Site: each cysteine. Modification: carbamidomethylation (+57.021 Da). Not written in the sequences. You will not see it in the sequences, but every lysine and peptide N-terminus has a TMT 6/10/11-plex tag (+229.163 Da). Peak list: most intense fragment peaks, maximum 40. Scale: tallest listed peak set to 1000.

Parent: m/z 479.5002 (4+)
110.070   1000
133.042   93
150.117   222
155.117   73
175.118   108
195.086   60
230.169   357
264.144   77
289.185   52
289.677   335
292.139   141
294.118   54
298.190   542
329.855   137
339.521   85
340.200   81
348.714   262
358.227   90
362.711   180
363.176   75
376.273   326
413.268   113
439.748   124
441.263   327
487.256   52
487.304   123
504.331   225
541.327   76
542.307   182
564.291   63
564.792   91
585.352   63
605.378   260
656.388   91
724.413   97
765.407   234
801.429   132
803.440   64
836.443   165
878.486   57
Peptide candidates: {"PNM(+15.99)VTPGHACTQK": 0.80, "PNMVTP(+15.99)GHACTQK": 0.15}
These differ only in where the modification sits.
Fragment annotation for the leading candidate:
110.070   1000 = immonium H
133.042   93 = immonium C(cam)
150.117   222 = unassigned
155.117   73 = unassigned
175.118   108 = unassigned
195.086   60 = int(GH)
230.169   357 = tag ion
264.144   77 = unassigned
289.185   52 = unassigned
289.677   335 = unassigned
292.139   141 = int(PGH)
294.118   54 = unassigned
298.190   542 = unassigned
329.855   137 = unassigned
339.521   85 = unassigned
340.200   81 = unassigned
348.714   262 = unassigned
358.227   90 = unassigned
362.711   180 = unassigned
363.176   75 = int(PGHA)
376.273   326 = y1
413.268   113 = a2
439.748   124 = unassigned
441.263   327 = b2
487.256   52 = y6²⁺
487.304   123 = y2-NH3
504.331   225 = y2
541.327   76 = unassigned
542.307   182 = unassigned
564.291   63 = y8²⁺
564.792   91 = unassigned
585.352   63 = unassigned
605.378   260 = y3
656.388   91 = unassigned
724.413   97 = b5-CH4SO
765.407   234 = y4
801.429   132 = unassigned
803.440   64 = unassigned
836.443   165 = y5
878.486   57 = b7-CH4SO

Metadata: The proteins were cleaved with trypsin. The data were collected using HCD fragmentation.